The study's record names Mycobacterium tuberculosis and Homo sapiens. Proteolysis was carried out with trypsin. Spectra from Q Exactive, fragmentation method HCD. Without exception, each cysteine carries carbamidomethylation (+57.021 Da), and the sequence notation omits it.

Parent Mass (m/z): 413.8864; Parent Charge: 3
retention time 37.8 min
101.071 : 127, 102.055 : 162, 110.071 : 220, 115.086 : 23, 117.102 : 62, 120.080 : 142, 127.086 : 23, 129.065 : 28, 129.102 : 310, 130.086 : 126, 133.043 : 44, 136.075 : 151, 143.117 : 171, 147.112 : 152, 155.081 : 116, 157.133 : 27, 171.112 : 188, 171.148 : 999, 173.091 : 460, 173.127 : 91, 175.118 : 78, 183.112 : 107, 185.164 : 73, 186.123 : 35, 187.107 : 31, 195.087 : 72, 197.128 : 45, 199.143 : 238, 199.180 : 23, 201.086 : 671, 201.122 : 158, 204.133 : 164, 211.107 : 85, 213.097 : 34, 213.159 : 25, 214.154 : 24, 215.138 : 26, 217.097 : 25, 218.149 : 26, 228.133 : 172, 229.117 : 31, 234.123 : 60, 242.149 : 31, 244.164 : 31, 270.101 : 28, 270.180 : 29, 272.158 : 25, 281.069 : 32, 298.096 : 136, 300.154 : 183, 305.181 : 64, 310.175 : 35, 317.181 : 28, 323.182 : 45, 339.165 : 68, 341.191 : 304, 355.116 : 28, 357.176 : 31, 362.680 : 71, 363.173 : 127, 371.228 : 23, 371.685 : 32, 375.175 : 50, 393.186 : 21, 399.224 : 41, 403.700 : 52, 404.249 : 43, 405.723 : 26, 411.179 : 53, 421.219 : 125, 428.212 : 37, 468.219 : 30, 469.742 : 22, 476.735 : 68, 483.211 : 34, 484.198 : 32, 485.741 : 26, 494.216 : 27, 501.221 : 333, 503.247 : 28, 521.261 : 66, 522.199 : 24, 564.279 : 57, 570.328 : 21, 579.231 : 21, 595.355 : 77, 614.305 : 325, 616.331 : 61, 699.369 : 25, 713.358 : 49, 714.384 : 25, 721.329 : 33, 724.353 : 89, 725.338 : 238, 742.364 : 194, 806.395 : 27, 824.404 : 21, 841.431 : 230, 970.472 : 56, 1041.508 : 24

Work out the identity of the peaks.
{"y1": 147.11, "y2": 204.13, "y3": 341.19, "y4": 501.22, "y5": 614.31, "y6": 742.36, "y6²⁺": 371.69, "y7": 841.43, "y7²⁺": 421.22, "y8": 970.47, "y8²⁺": 485.74, "y9": 1041.51, "y9²⁺": 521.26, "b2": 199.14, "b3": 270.18, "b4": 399.22, "y1-H2O": 129.10, "y1-NH3": 130.09, "y2-H2O": 186.12, "y2-NH3": 187.11, "y3-H2O": 323.18, "y4-H2O": 483.21, "y4-NH3": 484.20, "y6-NH3": 725.34, "y6-NH3²⁺": 363.17, "y7-NH3": 824.40, "y8-H2O²⁺": 476.74, "a2": 171.15, "a4": 371.23, "internal VA-CO": 143.12, "internal VA": 171.11, "internal AE-CO": 173.09, "internal HG": 195.09, "internal AE": 201.09, "internal EV-CO": 201.12, "internal EV-H2O": 211.11, "internal QI-CO": 214.15, "internal VQ": 228.13, "internal EV": 229.12, "internal QI": 242.15, "internal CH-CO": 270.10, "internal CH": 298.10, "internal VAE": 300.15, "internal EVQ-H2O": 339.17, "internal CHG": 355.12, "internal EVQ": 357.18, "internal ICH": 411.18, "internal AEVQ": 428.21, "imm(Q)": 101.07, "imm(E)": 102.06, "imm(H)": 110.07, "imm(C(cam))": 133.04}

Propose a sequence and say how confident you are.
{"VVAEVQICHGK": 0.99}

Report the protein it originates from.
IgGFc-binding protein (FCGBP, Q9Y6R7, Homo sapiens), residues 5277 to 5287.

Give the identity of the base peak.
The peak at m/z 171.148 is the ion a2, which here means the first 2 residues (VV), charge 1+, minus CO.